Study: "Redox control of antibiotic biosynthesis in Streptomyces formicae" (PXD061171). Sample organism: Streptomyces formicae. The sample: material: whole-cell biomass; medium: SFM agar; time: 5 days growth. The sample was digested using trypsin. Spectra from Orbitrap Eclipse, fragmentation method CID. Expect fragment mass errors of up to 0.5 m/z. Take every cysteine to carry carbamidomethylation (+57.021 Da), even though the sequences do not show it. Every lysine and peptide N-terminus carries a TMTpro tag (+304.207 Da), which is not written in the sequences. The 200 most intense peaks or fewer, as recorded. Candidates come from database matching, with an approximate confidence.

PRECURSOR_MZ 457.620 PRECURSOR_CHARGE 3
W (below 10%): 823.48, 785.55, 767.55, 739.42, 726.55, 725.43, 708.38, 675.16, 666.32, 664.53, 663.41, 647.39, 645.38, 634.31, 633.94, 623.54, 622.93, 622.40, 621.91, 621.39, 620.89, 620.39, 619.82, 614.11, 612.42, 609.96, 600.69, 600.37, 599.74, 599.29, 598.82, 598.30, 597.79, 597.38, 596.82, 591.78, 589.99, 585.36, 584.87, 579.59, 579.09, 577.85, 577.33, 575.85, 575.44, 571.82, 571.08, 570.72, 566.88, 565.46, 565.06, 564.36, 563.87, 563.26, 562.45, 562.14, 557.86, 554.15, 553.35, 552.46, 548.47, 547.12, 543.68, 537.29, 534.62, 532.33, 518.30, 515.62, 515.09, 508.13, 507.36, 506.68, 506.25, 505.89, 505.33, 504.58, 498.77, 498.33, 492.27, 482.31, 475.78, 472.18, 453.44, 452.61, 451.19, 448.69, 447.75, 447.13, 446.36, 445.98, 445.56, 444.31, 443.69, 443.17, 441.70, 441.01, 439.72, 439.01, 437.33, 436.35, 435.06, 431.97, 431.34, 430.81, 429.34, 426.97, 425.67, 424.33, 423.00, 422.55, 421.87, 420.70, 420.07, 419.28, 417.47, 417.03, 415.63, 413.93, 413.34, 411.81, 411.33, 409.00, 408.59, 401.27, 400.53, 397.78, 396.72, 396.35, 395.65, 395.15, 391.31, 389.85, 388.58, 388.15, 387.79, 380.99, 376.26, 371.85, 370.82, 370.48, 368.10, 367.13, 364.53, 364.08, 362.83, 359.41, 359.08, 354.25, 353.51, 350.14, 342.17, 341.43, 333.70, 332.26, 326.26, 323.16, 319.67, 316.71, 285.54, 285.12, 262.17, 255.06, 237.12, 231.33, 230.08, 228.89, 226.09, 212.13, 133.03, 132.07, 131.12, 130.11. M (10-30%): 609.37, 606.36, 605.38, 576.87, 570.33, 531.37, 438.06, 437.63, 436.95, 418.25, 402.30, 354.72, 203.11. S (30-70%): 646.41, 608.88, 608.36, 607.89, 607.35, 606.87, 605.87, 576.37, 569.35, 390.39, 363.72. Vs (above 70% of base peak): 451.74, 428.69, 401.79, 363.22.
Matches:
- LIDRPLRPS, 99%
PTMs: only the fixed ones | Formula: C55[13C]7H108N16[15N]2O16 | Explained intensity: 34% | Backbone bonds with an ion: 6 of 8 | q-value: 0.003 | Species: Streptomyces formicae
Matched peaks:
- y2, 203.11
- y4, 472.18
- y5, 569.35
- y5^2+, 285.12
- y6, 725.43
- y6^2+, 363.22
- b1, 418.25
- b2, 531.37
- b3, 646.41
- b4^2+, 401.79
- b7^2+, 584.87
- a1 or b7^3+, 390.39
- precursor-H2O^3+, 451.74
- b1 13C, 419.28
- b2 13C, 532.33
- y5 13C, 570.33
- b3 13C, 647.39
- y6 13C, 726.55